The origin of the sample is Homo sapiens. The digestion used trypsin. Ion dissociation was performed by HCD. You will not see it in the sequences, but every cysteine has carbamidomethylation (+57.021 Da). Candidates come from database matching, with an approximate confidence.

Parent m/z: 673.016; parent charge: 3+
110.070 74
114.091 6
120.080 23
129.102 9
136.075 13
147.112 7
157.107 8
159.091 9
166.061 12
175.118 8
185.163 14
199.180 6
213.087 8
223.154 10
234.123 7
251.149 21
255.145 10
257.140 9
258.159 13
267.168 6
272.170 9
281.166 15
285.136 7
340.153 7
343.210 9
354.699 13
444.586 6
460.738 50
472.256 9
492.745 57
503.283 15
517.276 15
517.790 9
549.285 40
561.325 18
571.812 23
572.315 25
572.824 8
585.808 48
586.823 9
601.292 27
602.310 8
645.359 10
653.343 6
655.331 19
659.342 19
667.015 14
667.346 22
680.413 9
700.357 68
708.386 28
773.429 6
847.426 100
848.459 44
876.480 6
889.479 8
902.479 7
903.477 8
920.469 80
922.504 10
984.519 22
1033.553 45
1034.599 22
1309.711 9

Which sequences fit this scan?
RPLGHFPDIHFVEEAPR (99%)

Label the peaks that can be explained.
847.426: y7+; 920.469: b8+; 110.070: imm. H; 700.357: y6+; 492.745: y8++; 460.738: b8++; 585.808: b10++; 1033.553: b9+; 549.285: y9++; 708.386: b6+; 601.292: y5+; 120.080: imm. F; 667.346: p-H2O+++ M+1; 251.149: int(IH); 655.331: y11++; 659.342: b11++; 561.325: b5+; 281.166: b5++; 517.276: b9++; 667.015: p-H2O+++; 354.699: b6++; 255.145: y2-NH3+; 223.154: int(IH-CO); 343.210: y3+; 272.170: y2+; 157.107: y1-H2O+; 213.087: int(PD); 175.118: y1+